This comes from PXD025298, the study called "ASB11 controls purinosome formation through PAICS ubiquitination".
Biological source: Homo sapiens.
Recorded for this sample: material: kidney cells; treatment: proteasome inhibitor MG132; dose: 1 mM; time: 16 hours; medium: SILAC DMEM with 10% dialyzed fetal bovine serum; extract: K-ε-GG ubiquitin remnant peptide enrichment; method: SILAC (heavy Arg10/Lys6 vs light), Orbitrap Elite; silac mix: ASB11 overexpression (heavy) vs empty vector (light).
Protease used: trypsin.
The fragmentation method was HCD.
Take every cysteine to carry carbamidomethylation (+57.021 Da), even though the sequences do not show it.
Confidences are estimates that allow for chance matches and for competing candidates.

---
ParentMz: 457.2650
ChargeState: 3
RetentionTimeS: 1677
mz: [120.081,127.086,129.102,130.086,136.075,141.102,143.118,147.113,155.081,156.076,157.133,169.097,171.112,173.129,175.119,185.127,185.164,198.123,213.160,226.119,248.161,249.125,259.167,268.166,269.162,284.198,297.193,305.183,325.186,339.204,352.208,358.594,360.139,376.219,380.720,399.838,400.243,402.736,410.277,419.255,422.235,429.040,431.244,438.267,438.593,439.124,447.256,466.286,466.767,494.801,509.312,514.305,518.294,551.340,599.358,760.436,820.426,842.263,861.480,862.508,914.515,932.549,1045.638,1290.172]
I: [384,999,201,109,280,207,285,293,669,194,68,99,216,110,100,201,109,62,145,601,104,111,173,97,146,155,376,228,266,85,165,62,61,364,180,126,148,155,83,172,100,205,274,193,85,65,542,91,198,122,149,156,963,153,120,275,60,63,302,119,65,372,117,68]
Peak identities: 127.086 a2, 129.102 y1-H2O, 130.086 y1-NH3, 141.102 int PA-CO, 143.118 int AV-CO, 147.113 y1, 155.081 b2, 157.133 int LA-CO, 169.097 int PA, 171.112 int AV, 185.127 int LA, 185.164 int VL-CO, 198.123 a3, 213.160 int VL, 226.119 b3, 248.161 y2, 268.166 int PAV, 284.198 int AVL, 297.193 a4, 305.183 y3, 325.186 b4, 376.219 y4, 380.720 y7^2, 410.277 a5, 422.235 y8-H2O^2, 431.244 y8^2, 438.267 b5, 447.256 y5, 466.767 y9^2, 509.312 b6, 514.305 y10-H2O^2, 518.294 y6, 599.358 y12-H2O^2, 760.436 y7, 861.480 y8, 914.515 y9-H2O
Proposed peptide: GPAVLATK(gg)AAAGTK - 99%
Mods: a diglycine remnant of ubiquitin on K8 | Molecular formula: C59H104N18O19 | Calculated mass: 1368.7725 Da | Cleavages seen: 12 of 13 | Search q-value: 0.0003 | Source protein: Unconventional myosin-VI (MYO6, Q9UM54) | Residues: 1069-1082 | Protein's organism: Homo sapiens | Precursor neutral mass: 1368.773 Da | Order not fixed by the main ion series: G1-P2